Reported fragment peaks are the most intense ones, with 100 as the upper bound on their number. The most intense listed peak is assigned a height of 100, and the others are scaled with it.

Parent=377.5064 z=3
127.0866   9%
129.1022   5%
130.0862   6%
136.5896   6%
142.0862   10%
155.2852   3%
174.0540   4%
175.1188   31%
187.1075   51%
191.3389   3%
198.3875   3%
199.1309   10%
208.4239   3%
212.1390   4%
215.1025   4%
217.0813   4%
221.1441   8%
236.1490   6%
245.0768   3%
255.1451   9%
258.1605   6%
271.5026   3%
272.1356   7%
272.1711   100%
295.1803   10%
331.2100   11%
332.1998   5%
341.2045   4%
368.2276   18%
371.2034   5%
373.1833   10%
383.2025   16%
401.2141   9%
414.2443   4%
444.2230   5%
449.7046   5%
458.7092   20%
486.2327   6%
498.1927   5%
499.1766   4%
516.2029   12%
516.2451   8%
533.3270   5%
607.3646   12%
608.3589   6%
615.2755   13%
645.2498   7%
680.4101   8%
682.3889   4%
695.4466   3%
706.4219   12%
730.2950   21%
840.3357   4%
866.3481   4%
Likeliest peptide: DVRDEDEPR
ID confidence: 0.99
Mods: none
Mass error: -2.3 ppm
Bond coverage: 7 of 8
Source protein: CWF21 domain-containing protein (AXG93_517s1310, A0A176VLH2)
Order taken from the database: D1-V2
Fragment ions:
m/z 136.59: y2++
m/z 175.12: y1
m/z 187.11: a2
m/z 215.10: b2
m/z 217.08: internal DE-CO
m/z 245.08: internal DE
m/z 255.15: y2-NH3
m/z 272.14: internal RD
m/z 272.17: y2
m/z 371.20: b3
m/z 383.20: y3-H2O
m/z 401.21: y3
m/z 449.70: y7-H2O++
m/z 458.71: y7++
m/z 486.23: b4
m/z 516.20: internal RDED
m/z 516.25: y4
m/z 615.28: b5
m/z 730.30: b6

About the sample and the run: The sample is from Marchantia polymorpha. Protease: trypsin. Tandem mass spectra were obtained on Orbitrap Exploris 480 by means of HCD fragmentation.